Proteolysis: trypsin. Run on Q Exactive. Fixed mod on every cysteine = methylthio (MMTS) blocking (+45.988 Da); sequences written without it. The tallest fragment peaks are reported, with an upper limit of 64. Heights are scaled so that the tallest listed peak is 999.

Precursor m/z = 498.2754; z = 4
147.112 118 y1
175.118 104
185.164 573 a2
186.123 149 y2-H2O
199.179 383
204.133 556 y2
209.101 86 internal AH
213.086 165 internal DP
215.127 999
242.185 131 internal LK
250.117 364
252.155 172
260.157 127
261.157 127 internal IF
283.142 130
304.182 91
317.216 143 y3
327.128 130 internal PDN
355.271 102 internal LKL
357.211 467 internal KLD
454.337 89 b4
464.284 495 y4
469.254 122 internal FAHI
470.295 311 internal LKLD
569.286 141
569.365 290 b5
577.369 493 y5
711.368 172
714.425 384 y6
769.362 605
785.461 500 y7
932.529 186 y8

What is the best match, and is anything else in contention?
VLKLDPDNYFAHIFLGK
Assignment confidence: 99%

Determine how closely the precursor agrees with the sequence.
That is an error of +0.1 ppm, since the calculated m/z is 498.2754.

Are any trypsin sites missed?
Count: 1. Location: after K3.

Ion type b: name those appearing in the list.
b4 and b5.

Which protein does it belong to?
Superkiller protein 3 (SKI3, P17883), residues 30 to 46.